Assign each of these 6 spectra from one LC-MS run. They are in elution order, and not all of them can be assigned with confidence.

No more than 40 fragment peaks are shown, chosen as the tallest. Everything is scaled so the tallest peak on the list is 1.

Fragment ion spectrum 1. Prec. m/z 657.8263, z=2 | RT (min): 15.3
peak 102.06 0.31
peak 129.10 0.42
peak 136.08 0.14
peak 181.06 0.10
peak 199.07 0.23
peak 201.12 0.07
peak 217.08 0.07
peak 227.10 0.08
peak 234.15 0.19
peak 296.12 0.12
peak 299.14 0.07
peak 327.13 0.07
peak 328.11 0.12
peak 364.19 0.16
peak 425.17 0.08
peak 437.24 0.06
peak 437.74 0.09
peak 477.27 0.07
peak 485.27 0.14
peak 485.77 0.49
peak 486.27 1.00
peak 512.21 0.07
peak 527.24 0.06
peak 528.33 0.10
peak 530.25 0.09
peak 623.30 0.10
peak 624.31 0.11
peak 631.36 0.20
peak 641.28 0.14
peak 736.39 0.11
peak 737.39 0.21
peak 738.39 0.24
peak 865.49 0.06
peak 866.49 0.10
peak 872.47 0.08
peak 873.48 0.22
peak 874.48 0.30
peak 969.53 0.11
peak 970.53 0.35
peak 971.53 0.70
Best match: ESEPPADEIIKS, 90%
Mass error: +2.3 ppm
Identified fragments: 102.06 = a1; 199.07 = b2-H2O; 217.08 = b2; 234.15 = y2; 328.11 = b3-H2O; 485.27 = y9++; 872.47 = y8; 969.53 = y9

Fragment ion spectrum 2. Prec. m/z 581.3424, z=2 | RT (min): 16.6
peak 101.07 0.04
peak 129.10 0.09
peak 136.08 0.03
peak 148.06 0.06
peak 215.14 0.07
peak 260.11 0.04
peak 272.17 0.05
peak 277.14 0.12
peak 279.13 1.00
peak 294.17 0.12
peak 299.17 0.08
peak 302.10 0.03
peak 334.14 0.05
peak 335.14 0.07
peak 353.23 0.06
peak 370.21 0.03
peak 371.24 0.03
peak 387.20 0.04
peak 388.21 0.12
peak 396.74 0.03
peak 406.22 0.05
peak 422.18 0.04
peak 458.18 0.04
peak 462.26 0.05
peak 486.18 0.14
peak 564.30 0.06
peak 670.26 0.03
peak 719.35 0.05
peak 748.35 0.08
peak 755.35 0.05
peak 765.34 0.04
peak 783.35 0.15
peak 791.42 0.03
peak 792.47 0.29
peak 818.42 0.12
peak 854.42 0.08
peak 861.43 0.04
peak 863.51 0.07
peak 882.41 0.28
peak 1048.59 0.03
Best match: IGQAPNPLVPR, 99%
Mass error: +3.1 ppm
Identified fragments: 101.07 = imm. Q; 272.17 = y2; 299.17 = b3; 353.23 = y3-H2O; 370.21 = b4; 371.24 = y3; 396.74 = y7++; 792.47 = y7; 863.51 = y8; 1048.59 = y10

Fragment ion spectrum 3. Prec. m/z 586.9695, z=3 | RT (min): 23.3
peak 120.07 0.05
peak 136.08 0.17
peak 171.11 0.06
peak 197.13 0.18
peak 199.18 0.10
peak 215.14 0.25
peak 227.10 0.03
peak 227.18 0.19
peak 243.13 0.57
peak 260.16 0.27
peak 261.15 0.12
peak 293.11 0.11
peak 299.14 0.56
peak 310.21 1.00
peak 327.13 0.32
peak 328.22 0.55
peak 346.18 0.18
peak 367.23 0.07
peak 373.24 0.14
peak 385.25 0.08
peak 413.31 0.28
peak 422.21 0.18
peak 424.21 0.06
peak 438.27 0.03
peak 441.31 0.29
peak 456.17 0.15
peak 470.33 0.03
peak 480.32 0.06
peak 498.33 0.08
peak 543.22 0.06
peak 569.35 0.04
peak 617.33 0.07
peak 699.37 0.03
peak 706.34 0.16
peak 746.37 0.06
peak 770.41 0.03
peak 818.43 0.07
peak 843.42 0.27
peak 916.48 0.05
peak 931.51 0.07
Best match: GKLEDYPLPEEELAR, 80%
Identified fragments: 136.08 = imm. Y; 422.21 = y7++; 617.33 = y5; 706.34 = b6; 746.37 = y6; 843.42 = y7; 916.48 = b8

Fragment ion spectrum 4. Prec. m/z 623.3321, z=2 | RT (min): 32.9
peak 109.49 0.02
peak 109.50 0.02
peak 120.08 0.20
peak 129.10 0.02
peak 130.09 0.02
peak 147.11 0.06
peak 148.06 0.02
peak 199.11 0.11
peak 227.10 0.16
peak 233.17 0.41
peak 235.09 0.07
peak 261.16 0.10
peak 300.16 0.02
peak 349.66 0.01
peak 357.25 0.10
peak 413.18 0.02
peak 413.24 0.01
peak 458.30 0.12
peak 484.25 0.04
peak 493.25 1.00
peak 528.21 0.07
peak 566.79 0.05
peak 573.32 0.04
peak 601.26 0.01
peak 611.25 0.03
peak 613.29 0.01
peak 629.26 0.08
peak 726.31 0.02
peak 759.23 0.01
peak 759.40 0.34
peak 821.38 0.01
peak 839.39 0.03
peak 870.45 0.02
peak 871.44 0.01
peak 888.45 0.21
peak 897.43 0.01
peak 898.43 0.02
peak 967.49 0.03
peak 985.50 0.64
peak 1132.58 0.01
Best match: LFPEWDTPIK, 99%
Mass error: +4.4 ppm
Identified fragments: 120.08 = imm. F; 129.10 = y1-H2O; 130.09 = y1-NH3; 147.11 = y1; 199.11 = internal TP; 227.10 = internal PE; 233.17 = a2; 261.16 = b2; 357.25 = y3; 413.18 = internal PEW; 458.30 = y4; 484.25 = y8-H2O++; 493.25 = y8++; 528.21 = internal PEWD; 566.79 = y9++; 573.32 = y5; 629.26 = internal PEWDT; 726.31 = internal PEWDTP; 759.40 = y6; 888.45 = y7; 967.49 = y8-H2O; 985.50 = y8

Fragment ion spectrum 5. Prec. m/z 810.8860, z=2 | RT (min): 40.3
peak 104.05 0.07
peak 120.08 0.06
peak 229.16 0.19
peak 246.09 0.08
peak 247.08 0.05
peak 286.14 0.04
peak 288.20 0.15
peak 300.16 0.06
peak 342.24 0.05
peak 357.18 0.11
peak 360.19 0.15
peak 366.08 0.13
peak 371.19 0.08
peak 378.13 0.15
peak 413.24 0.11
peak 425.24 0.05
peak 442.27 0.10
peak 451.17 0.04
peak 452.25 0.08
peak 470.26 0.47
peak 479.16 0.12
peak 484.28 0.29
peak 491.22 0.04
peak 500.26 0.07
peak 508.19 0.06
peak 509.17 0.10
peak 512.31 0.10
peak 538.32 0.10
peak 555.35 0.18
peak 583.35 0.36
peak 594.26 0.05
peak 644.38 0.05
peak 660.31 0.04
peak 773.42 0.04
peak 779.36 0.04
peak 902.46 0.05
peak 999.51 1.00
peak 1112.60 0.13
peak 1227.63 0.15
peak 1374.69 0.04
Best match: MN[+0.9840]FDLPEELQDIR, 95%
Mass error: +4.5 ppm
Identified fragments: 104.05 = imm. M; 120.08 = imm. F; 247.08 = b2; 288.20 = y2; 357.18 = internal LQD; 378.13 = internal N[+0.9840]FD; 470.26 = internal LQDI; 500.26 = y8++; 509.17 = b4; 644.38 = y5; 773.42 = y6; 902.46 = y7; 999.51 = y8; 1112.60 = y9; 1227.63 = y10; 1374.69 = y11

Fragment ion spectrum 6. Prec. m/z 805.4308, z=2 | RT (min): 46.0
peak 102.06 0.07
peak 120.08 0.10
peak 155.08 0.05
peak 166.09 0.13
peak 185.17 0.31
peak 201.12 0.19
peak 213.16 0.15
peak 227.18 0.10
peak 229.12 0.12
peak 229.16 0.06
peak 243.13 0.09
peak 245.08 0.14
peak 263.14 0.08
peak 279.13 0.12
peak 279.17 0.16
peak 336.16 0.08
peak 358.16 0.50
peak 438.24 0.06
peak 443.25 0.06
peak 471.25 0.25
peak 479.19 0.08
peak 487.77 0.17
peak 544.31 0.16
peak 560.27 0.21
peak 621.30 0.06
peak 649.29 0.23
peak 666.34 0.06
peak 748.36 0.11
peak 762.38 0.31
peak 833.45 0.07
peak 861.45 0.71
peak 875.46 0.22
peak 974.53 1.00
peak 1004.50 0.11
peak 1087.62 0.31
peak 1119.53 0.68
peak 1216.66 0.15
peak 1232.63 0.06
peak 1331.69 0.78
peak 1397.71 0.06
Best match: VIPHEDGLLLEDIF, 50%; alternatively VIPHEDGILLEDIF, 50%
Identified fragments for the first candidate: 102.06 = imm. E; 120.08 = imm. F; 166.09 = y1; 185.17 = a2; 201.12 = internal DI-CO; 213.16 = b2; 227.18 = internal LL; 229.12 = internal DI; 243.13 = internal LE; 245.08 = internal ED; 279.17 = y2; 358.16 = internal LED; 471.25 = internal LLED; 479.19 = internal PHED; 487.77 = b9++; 544.31 = b10++; 649.29 = internal PHEDGL; 666.34 = b12++; 748.36 = b7; 833.45 = a8; 861.45 = b8; 974.53 = b9; 1087.62 = b10; 1216.66 = b11; 1331.69 = b12

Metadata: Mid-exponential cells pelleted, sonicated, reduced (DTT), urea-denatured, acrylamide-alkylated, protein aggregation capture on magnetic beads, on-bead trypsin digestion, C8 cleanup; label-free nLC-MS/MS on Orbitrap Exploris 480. The sample: organism: Desulfofundulus kuznetsovii; strain: TPOSR; material: cells; genotype: wild type; treatment: electron donor: butanol; dose: 5 mM; medium: sulfate basal medium with cobalt and vitamin B12; time: mid-exponential phase; setting: 55 °C. Enzyme: trypsin. Mass spectrometer Orbitrap Exploris 480, fragmentation HCD.